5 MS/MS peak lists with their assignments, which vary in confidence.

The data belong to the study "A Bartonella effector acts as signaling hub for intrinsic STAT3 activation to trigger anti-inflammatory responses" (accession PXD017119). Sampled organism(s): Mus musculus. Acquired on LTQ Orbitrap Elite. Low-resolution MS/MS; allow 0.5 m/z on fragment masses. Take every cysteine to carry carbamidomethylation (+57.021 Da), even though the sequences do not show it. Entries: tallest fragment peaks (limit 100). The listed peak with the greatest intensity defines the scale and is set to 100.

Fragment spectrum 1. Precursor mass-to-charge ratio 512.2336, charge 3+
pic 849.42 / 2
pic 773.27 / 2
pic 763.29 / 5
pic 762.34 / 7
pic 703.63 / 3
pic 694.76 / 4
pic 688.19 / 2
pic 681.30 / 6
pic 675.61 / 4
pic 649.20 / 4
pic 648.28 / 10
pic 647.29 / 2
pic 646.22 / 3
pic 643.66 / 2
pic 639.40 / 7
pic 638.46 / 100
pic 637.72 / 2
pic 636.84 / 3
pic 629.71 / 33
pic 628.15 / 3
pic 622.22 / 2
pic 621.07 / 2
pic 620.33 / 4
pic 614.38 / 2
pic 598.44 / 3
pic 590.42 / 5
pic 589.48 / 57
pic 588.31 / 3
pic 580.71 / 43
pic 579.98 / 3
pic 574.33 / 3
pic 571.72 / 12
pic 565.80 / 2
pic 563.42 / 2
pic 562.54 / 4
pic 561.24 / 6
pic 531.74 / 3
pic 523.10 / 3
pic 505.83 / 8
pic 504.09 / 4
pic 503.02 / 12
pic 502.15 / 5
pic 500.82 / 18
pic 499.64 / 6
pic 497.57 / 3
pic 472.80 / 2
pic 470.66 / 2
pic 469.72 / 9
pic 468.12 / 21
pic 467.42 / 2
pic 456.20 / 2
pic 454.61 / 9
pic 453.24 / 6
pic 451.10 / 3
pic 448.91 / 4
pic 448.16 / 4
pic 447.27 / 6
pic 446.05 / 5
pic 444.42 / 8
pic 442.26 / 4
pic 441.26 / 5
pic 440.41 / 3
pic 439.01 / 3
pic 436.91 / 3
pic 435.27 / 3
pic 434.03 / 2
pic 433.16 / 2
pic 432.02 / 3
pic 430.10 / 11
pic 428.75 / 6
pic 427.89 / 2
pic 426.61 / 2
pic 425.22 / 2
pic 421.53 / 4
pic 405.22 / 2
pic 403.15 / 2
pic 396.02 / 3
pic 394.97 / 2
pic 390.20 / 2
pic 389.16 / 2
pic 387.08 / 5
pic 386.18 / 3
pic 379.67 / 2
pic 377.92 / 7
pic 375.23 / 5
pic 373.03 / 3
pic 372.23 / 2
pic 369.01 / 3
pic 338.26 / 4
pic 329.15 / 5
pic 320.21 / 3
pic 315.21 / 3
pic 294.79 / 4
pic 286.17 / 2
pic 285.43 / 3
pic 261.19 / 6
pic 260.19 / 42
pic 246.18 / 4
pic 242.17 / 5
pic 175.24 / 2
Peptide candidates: {"RKSS[+79.9663]FSNSADDIK": 0.75, "RKS[+79.9663]SFSNSADDIK": 0.20}
Matched peaks, assuming the first: b11 2+ at 638.46, b11-H3PO4 2+ at 589.48, b10 2+ at 580.71, y2 at 260.19, b11-H2O 2+ or b11-NH3 2+ at 629.71, b10-H2O 2+ at 571.72, y6 at 648.28, b7 2+ at 444.42, y7 at 762.34, y5 at 561.24, y3 at 375.23, b4-H3PO4 at 441.26, b6-H3PO4 2+ at 338.26, y6 isotope at 649.20, b5-H3PO4 at 588.31, b10-H3PO4 2+ at 531.74, b6 at 773.27

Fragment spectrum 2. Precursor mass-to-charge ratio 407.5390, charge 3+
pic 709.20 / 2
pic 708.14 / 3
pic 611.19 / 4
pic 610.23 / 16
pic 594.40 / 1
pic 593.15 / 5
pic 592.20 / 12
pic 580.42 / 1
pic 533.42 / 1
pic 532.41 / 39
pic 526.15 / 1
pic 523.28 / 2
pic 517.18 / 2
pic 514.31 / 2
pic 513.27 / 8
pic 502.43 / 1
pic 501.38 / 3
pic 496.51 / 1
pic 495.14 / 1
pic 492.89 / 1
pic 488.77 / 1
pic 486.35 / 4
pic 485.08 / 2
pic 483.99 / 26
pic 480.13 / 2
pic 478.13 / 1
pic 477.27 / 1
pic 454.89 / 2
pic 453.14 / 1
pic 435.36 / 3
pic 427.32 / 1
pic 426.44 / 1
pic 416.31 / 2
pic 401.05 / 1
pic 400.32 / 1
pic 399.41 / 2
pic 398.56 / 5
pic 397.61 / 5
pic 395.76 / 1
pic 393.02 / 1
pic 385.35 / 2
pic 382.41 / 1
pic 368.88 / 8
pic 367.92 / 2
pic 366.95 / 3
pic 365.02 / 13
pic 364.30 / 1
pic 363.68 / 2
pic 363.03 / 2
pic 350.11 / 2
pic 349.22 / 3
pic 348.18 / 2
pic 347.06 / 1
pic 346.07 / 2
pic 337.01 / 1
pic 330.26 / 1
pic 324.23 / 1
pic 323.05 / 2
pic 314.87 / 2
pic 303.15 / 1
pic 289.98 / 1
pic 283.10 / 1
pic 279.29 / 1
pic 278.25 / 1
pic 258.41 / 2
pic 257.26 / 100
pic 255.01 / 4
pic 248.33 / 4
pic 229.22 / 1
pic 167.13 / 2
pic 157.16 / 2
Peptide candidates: {"SS[+79.9663]PQLDPLRK": 0.70, "S[+79.9663]SPQLDPLRK": 0.25}
Matched peaks, assuming the first: y4 2+ at 257.26, y8 2+ at 483.99, b6-H3PO4 at 610.23, y4 at 513.27, b6-H3PO4 isotope at 611.19, b2 at 255.01, b6 at 708.14, y7 2+ at 435.36, y3 at 416.31, y5 2+ at 314.87, y4 isotope at 514.31, b6 isotope at 709.20

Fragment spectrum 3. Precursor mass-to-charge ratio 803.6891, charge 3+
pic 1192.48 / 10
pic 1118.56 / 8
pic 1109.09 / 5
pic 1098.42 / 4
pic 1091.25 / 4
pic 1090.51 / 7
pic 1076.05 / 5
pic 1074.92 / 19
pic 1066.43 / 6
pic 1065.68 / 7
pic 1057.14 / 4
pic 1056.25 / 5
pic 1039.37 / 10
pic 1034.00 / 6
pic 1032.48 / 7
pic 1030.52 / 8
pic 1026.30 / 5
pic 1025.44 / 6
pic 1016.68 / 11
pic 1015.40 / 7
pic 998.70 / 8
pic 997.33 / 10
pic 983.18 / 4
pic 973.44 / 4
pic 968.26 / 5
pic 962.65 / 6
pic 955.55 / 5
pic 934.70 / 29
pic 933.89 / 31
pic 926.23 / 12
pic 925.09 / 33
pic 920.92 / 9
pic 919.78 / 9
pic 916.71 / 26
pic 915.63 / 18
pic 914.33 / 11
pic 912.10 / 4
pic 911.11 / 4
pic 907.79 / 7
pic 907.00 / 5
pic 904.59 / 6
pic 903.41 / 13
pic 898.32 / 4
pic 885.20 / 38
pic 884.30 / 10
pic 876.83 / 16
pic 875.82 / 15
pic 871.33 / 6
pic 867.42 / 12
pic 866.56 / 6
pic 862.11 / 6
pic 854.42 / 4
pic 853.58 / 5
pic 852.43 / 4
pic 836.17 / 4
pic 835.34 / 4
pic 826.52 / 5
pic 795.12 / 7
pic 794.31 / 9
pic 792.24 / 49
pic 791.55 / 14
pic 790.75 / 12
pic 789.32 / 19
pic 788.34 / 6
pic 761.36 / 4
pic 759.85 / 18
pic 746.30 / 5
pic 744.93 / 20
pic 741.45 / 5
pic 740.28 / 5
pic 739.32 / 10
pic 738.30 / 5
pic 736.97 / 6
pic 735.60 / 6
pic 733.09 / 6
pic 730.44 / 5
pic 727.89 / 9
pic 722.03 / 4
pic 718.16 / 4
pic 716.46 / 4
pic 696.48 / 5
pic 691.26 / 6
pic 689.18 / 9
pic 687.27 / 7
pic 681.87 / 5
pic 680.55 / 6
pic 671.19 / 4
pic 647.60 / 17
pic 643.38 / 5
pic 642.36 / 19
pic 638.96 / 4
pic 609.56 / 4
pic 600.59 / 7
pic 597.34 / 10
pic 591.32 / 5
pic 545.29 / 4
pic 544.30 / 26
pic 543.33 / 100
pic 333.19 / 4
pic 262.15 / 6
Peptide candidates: {"TRS[+79.9663]FDNLTTTCENM[+15.9949]VPLASR": 0.65, "T[+79.9663]RSFDNLTTTCENM[+15.9949]VPLASR": 0.20, "TRSFDNLT[+79.9663]TTCENM[+15.9949]VPLASR": 0.05}
Matched peaks, assuming the first: y5 at 543.33, b15-H3PO4 2+ at 885.20, b15-H2O 2+ at 925.09, b15 2+ at 933.89, y5 isotope at 544.30, b12-H2O 2+ at 744.93, y7 at 789.32, b18 2+ at 1074.92, y6 at 642.36, y11 2+ at 647.60, b14-NH3 2+ or b14-H2O 2+ at 875.82, y8 at 903.41, b7 at 914.33, b8-H2O at 997.33, y13-H2O 2+ at 739.32, b17 2+ at 1039.37, b14 2+ at 884.30, y10 at 1192.48, y16 2+ at 919.78, b5 at 687.27, y9 at 1032.48, y8 isotope at 904.59, y2 at 262.15, b18-H3PO4 2+ at 1025.44, y6 isotope at 643.38, b14-H3PO4 2+ at 835.34, b9-H2O at 1098.42, y3 at 333.19

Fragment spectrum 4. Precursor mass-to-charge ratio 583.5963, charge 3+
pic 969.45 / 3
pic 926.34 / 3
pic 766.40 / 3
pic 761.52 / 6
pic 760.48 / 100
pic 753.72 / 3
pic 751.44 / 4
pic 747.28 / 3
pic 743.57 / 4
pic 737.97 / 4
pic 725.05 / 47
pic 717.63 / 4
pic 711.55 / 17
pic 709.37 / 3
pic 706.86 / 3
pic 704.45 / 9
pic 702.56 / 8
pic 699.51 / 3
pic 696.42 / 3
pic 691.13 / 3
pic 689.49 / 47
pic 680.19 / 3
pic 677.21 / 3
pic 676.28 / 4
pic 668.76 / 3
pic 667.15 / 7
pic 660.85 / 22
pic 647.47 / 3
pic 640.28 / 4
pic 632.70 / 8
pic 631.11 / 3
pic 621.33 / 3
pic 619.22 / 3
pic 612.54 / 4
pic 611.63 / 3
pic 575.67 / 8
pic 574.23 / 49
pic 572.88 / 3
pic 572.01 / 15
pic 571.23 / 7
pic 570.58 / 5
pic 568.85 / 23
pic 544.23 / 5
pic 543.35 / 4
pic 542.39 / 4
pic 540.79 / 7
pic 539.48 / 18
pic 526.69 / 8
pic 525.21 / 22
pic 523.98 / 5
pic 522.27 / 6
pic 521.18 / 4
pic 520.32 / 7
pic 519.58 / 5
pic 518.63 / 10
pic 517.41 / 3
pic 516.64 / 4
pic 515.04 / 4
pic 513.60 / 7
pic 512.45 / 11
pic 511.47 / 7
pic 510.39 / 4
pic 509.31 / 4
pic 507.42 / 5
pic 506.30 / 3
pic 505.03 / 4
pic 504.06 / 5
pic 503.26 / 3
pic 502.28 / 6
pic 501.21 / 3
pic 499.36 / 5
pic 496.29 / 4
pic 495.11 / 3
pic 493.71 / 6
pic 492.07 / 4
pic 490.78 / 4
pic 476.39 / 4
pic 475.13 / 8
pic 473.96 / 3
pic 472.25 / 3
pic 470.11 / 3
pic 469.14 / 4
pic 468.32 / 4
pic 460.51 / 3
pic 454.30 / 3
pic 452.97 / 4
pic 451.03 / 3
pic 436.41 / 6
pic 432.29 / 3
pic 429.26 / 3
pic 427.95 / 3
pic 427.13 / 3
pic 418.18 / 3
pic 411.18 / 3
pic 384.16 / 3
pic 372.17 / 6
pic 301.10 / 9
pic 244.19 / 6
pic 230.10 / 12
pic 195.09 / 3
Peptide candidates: {"TQAAGPSS[+79.9663]PPRPPT[+79.9663]PK": 0.95}
Matched peaks: y14 2+ at 760.48, y12 2+ at 689.49, y13 2+ at 725.05, y9 2+ at 568.85, y11 2+ at 660.85, y14-H3PO4 2+ at 711.55, b2 at 230.10, b3 at 301.10, b14-H3PO4 2+ at 704.45, b4 at 372.17, y2 at 244.19, y4 at 522.27, b5 at 429.26, y5 at 619.22, y8 at 969.45

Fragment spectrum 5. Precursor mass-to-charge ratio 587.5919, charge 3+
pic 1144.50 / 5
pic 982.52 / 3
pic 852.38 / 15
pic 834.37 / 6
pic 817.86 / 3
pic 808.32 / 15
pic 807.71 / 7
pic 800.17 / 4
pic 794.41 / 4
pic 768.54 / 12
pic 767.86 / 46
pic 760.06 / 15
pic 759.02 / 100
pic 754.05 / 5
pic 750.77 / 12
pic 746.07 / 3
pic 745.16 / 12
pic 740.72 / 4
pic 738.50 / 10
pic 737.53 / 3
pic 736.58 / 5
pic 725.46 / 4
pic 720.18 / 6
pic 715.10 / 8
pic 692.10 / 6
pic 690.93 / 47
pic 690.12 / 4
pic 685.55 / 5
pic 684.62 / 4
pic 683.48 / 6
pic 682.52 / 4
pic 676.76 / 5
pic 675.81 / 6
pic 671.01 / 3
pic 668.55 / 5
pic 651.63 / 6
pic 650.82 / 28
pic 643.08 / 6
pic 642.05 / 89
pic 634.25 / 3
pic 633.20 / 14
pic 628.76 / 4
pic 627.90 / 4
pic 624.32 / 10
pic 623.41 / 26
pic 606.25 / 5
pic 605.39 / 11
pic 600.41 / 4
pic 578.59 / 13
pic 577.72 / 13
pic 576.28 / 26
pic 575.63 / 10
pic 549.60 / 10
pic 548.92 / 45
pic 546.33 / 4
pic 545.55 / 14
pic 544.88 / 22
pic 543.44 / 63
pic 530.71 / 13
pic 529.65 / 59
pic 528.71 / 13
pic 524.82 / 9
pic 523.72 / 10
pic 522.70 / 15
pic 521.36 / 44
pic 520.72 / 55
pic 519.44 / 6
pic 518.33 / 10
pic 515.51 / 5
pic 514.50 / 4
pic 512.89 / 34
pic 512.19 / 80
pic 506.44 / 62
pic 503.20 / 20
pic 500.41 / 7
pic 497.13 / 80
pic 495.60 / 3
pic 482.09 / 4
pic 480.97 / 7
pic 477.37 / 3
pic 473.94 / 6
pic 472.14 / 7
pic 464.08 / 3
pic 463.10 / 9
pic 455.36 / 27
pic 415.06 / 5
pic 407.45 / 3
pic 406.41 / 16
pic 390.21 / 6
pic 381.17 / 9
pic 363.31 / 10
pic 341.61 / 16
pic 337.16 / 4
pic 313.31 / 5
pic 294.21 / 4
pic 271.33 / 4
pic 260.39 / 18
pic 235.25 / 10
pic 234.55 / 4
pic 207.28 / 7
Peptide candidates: {"RRHS[+79.9663]YENDGGQPHK": 0.99}
Matched peaks: b13-H3PO4 2+ at 759.02, b11-H3PO4 2+ at 642.05, b7 2+ at 512.19, b13-H3PO4 3+ at 506.44, b8-H3PO4 2+ at 520.72, b11 2+ at 690.93, b6 2+ at 455.36, y6 at 623.41, b7-H2O 2+ or y13-H3PO4 3+ at 503.20, b4-H3PO4 2+ at 260.39, b5-H3PO4 2+ at 341.61, b6-H3PO4 2+ at 406.41, y8 at 852.38, b13 2+ at 808.32, b10-H3PO4 2+ at 577.72, y6-H2O at 605.39, y7 at 738.50, b9-H3PO4 2+ at 549.60, y6 isotope at 624.32, y3-H2O at 363.31, y3 at 381.17, b7-H3PO4 2+ at 463.10, y12-H3PO4 2+ at 675.81, y10 at 1144.50, b2 at 313.31, y13-H3PO4 2+ at 754.05